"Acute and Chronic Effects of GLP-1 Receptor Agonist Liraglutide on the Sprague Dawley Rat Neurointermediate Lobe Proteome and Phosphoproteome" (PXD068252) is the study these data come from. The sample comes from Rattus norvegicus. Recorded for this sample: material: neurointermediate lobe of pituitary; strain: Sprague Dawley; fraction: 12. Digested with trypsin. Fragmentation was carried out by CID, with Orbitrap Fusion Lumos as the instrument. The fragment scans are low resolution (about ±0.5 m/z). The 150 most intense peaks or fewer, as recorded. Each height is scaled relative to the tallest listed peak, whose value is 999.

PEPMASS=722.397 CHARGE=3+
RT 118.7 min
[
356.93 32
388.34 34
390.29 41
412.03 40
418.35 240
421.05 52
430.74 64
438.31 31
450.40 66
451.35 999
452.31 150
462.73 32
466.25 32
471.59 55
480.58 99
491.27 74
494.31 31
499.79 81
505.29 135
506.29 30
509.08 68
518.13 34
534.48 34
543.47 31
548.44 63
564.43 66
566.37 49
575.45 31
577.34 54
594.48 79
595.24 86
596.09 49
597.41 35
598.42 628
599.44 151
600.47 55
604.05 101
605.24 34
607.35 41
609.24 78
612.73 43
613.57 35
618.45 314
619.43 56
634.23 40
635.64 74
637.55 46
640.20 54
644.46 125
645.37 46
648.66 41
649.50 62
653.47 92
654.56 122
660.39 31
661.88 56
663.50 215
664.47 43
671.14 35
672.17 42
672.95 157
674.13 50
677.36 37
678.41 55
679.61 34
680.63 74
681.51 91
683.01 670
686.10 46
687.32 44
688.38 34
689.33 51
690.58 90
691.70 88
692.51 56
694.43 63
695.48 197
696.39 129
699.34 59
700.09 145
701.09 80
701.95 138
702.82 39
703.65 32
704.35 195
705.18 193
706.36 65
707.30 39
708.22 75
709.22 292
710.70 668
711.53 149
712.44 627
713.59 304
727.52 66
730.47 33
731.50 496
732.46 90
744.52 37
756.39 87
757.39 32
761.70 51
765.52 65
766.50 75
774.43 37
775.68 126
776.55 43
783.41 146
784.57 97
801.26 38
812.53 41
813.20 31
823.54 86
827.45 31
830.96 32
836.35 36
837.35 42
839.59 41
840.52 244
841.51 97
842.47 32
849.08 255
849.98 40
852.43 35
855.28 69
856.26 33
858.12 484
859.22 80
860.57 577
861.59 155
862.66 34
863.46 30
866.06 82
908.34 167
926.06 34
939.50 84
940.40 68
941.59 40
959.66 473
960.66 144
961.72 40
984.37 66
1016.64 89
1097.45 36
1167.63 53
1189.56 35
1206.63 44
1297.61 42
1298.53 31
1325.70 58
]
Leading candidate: (+304.21)-LSLLEVGC(+47.98)GTGANFK(+304.21) (90%)
Mods: a TMTpro tag on the N-terminus, trioxidation on C8 and a TMTpro tag on K15
Molecular formula: C82[13C]14H159N19[15N]4O30S
Monoisotopic mass: 2164.1695 Da
Share of listed intensity explained: 52%
Backbone bonds with an ion: 13 of 14
Protein's organism: Rattus norvegicus
Measured neutral mass: 2164.169 Da
Stretches of unproven order: G9-T10
Identified fragments:
- y1+ +K(+304.21), 451.35
- y2+ +F, 598.42
- y3+ +N, 712.44
- y4+ +A, 783.41
- y5+ +G, 840.52
- y10++, 653.47
- b1+ +(+304.21)-L, 418.35
- b2+ +S, 505.29
- b3+ +L, 618.45
- b4+ +L, 731.50
- b5+ +E, 860.57
- b6+ +V, 959.66
- b7+ +G, 1016.64
- b8+ +C(+47.98), 1167.63
- b10+ +GT, 1325.70
- b10++, 663.50
- b14++, 858.12
- y10-H2O++, 644.46
- b10-H2O++, 654.56
- b11-H2O++, 683.01
- b14-H2O++, 849.08
- a1+, 390.29
- y7++ or b7-H2O++, 499.79
- y9++ or b9-H2O++, 604.05
- y1+ isotope, 452.31
- b2+ isotope, 506.29
- y2+ isotope, 599.44
- b3+ isotope, 619.43
- y3+ isotope, 713.59
- b4+ isotope, 732.46
- y5+ isotope, 841.51
- b5+ isotope, 861.59
- b6+ isotope, 960.66